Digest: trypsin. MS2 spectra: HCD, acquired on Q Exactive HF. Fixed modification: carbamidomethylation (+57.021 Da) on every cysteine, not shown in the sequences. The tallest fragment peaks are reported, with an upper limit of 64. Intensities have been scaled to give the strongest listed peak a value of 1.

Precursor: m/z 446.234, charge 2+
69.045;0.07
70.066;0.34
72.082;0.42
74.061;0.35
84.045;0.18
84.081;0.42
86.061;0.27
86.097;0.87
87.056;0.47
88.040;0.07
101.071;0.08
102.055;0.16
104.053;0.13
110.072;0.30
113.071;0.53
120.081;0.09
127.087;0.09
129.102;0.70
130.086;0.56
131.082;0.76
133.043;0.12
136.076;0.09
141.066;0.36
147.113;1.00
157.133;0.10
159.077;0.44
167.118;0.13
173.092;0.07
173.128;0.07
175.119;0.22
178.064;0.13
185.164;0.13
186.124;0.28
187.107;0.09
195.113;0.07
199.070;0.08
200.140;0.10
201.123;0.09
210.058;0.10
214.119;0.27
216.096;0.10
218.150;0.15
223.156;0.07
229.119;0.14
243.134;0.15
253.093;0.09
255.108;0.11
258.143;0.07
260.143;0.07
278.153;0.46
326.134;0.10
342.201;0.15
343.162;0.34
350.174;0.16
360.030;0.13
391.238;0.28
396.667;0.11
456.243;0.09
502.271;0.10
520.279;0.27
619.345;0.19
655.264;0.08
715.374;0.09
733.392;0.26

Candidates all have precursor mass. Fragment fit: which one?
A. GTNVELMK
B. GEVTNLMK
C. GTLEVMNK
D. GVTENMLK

Choice A (GTNVELMK). The b and y ions that match come to 7 for A, 3 for B, 3 for C and 3 for D.

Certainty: secure
What each peak is:
  147.11 y1
  86.10 L/I immonium
  131.08 a2
  129.10 y1-H2O
  130.09 y1-NH3
  87.06 N immonium
  278.15 y2
  159.08 b2
  84.08 K-NH3 immonium
  72.08 V immonium
  141.07 b2-H2O
  74.06 T immonium
  343.16 internal-NVE
  186.12 internal-NV-CO
  391.24 y3
  520.28 y4
  214.12 internal-NV
  733.39 y6
  619.35 y5
  84.05 E-H2O immonium
  102.06 E immonium
  342.20 internal-VEL
  243.13 internal-EL
  229.12 internal-VE
  104.05 M immonium
  255.11 b3-H2O
  216.10 internal-TN
  502.27 y4-H2O
  456.24 internal-NVEL
  201.12 internal-VE-CO
  715.37 y6-H2O
  260.14 y2-H2O